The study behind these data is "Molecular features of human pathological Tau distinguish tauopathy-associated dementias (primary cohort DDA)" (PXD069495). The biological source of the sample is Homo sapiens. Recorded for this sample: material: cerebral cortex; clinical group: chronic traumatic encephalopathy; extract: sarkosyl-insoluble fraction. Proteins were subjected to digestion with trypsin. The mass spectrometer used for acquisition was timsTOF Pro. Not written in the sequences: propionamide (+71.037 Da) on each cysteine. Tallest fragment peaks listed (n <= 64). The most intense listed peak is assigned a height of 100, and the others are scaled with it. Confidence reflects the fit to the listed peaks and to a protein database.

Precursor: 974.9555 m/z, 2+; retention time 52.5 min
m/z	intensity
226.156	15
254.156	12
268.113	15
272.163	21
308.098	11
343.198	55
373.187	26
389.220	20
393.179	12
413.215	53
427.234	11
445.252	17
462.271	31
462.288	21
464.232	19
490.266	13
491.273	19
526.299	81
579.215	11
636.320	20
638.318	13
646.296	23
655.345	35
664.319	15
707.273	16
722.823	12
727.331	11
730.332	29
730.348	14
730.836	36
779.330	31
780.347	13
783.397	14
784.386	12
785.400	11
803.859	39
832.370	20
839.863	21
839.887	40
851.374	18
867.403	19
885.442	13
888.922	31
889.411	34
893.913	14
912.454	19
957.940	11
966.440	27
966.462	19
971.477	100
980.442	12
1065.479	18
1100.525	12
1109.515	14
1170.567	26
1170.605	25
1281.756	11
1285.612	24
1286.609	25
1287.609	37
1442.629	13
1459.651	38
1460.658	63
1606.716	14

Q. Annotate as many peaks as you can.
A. b3 272.163, b4 343.198, y3 413.215, a5 462.271, b5 490.266, y4 526.299, a6 636.320, y5-NH3 638.318, b6-H2O 646.296, y5 655.345, b6 664.319, y12(2+) 730.332, y12(2+) 13C 730.836, b7 779.330, y6 783.397, y13(2+) 803.859, b8-H2O 832.370, y7-NH3 867.403, y15(2+) 888.922, precursor-NH3(2+) 966.440, y8 971.477, b10 1065.479, y10 1170.567, y11 1285.612, y11 13C 1286.609, y11 13C2 1287.609, y12-NH3 1442.629, y12 1459.651, y12 13C 1460.658, y13 1606.716

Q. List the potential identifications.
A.
1) ATVAFCDAQSTQEIHEK [99%]

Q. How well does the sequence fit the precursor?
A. The m/z should be 974.9571 in theory, so the error is -1.6 ppm.

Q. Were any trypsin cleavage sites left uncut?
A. The peptide contains none.